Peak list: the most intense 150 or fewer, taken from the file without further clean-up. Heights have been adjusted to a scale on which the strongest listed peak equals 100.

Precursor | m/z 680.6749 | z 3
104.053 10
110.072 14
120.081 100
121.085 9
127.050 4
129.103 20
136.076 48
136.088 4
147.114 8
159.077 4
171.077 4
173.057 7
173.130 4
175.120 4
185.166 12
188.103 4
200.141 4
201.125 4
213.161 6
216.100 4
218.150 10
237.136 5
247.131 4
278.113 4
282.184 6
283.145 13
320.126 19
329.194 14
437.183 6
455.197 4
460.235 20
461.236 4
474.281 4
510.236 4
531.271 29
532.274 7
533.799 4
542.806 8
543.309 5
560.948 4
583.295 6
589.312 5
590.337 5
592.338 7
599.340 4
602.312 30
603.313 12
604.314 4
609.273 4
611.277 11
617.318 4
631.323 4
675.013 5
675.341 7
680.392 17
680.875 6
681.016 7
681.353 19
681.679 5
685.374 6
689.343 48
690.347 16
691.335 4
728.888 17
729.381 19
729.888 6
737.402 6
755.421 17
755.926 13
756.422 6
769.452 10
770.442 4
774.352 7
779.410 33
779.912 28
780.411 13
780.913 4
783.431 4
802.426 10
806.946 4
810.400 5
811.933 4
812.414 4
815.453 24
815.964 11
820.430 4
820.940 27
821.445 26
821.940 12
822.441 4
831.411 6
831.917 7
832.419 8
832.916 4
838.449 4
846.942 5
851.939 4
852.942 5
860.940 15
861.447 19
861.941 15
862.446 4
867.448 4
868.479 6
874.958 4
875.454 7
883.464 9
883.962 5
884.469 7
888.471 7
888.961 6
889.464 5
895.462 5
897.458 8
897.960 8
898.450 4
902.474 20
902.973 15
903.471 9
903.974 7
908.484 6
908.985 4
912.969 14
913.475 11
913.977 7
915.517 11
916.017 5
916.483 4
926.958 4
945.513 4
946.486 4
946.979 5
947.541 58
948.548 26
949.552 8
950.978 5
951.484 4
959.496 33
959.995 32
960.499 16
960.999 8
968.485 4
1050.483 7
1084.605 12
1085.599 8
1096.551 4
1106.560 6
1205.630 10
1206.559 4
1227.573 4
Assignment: GDFYTSADVHPLFGAMLAK - 0.99
Monoisotopic mass: 2038.9822 Da | Cleavages seen: 12 of 18 | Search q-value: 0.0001 | Protein match: SAM-dependent methyltransferase, MidA family (SAMN02745219_02514, A0A1M6J5F2) | Position in protein: 47-65
Peak annotations:
  120.081 imm(F)
  947.541 y(9)
  136.076 imm(Y)
  779.410 y(15)^2
  779.912 y(15)^2 iso1
  948.548 y(9) iso1
  129.103 y(1)-18
  861.447 y(16)^2 iso1
  320.126 b(3)
  728.888 y(14)^2
  860.940 y(16)^2
  110.072 imm(H)
  780.411 y(15)^2 iso2
  1084.605 y(10)
  218.150 y(2)
  104.053 imm(M)
  121.085 imm(F) iso1
  542.806 y(10)^2
  949.552 y(9) iso2
  147.114 y(1)
  592.338 y(11)^2
  173.057 b(2)
  685.374 y(13)^2
  737.402 y(7)
  543.309 y(10)^2 iso1
  590.337 y(6)
  617.318 PLFGAM internal
  201.125 y(2)-17
  851.939 y(16)-18^2
  200.141 y(2)-18
  780.913 y(15)^2 iso3
  474.281 y(9)^2

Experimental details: Sample organism: Desulfofundulus sp. TPOSR. Recorded for this sample: strain: TPOSR (DSM 110707); genome: GCF_011393055.1; material: cells; treatment: lactate (20 mM) as electron donor; time: mid-exponential phase. The protease used was trypsin. Instrument: Orbitrap Exploris 480, HCD.